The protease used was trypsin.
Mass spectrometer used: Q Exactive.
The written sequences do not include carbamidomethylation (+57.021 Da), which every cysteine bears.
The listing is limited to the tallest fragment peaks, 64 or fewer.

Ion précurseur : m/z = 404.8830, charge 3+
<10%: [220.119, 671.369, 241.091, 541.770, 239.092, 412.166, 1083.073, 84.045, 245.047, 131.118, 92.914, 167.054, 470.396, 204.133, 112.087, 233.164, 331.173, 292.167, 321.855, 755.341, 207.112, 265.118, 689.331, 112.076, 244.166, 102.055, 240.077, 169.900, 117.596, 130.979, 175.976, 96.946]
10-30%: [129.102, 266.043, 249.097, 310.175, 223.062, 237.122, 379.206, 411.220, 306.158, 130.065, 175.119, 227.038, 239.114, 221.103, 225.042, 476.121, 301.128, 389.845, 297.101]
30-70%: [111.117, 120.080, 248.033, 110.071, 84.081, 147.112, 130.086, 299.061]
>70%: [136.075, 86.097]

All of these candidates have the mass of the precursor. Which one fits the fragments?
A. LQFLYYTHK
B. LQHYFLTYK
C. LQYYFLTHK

It is B, LQHYFLTYK.

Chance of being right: 0.99
Labelled peaks: 136.08 (Imm-Y); 86.10 (Imm-L/I); 120.08 (Imm-F); 110.07 (Imm-H); 84.08 (Imm-K-NH3); 147.11 (y1); 130.09 (y1-NH3); 129.10 (y1-H2O); 310.18 (y2); 237.12 (internal-TY-CO); 379.21 (b3); 411.22 (y3); 301.13 (internal-HY); 671.37 (y5); 541.77 (y8-NH3 2+); 84.05 (Imm-Q-NH3); 265.12 (internal-TY); 689.33 (b5)